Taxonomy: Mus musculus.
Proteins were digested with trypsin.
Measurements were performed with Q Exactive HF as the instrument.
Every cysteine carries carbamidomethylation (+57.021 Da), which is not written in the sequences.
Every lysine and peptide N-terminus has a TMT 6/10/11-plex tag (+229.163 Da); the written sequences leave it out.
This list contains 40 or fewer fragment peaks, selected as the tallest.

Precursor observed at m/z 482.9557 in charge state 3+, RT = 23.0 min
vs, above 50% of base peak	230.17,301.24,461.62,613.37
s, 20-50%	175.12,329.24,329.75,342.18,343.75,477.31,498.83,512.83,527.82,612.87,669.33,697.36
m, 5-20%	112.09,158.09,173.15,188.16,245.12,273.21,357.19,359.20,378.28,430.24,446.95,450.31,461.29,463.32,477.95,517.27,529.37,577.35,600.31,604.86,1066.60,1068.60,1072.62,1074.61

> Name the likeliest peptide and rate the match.
VKPM[+15.9949]SAPSR
Assignment confidence: almost certain, 99%

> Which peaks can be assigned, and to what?
175.12 (y1), 359.20 (y3), 430.24 (y4), 517.27 (y5), 329.24 (b1), 343.75 (b2++), 158.09 (y1-NH3), 245.12 (y2-NH3), 342.18 (y3-NH3), 600.31 (y6-CH4SO), 697.36 (y7-CH4SO), 301.24 (a1), 461.62 (parent-CH4SO+++), 112.09 (imm R-NH3), 230.17 (cleaved tag)

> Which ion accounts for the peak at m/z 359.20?
That peak, m/z 359.20, is y3: the last 3 residues (PSR), charge 1+.